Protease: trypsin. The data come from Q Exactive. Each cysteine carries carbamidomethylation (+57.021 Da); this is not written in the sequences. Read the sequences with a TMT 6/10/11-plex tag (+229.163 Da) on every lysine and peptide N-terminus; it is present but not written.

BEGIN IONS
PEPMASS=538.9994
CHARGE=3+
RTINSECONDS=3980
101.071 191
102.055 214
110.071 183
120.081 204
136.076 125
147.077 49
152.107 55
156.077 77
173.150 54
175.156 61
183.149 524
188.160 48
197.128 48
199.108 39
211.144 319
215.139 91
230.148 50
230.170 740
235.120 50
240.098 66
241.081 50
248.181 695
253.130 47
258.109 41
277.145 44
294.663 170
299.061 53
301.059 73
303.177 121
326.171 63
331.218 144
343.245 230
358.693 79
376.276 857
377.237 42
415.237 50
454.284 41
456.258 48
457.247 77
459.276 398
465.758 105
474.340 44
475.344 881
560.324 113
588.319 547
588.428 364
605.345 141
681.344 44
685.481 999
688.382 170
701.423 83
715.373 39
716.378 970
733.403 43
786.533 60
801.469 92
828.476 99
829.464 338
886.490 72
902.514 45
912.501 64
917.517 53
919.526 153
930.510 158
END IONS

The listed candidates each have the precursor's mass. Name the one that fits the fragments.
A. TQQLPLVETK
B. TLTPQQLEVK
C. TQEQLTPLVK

Option C: TQEQLTPLVK.

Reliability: 99%
Identified fragments: y4 (685.481) | b4 (716.378) | y2 (475.344) | y1 (376.276) | cleaved tag (230.170) | b3 (588.319) | int. PL-CO (183.149) | b2 (459.276) | y3 (588.428) | b5 (829.464) | int. PL (211.144) | y4++ (343.245) | imm. E (102.055) | imm. Q (101.071) | a4 (688.382) | b6 (930.510) | b1 (331.218) | a3 (560.324) | a5 (801.469) | int. LT (215.139) | int. QE-H2O (240.098) | b6-H2O (912.501) | y5 (786.533) | int. LT-H2O (197.128) | a6 (902.514) | int. QE (258.109) | int. TP (199.108)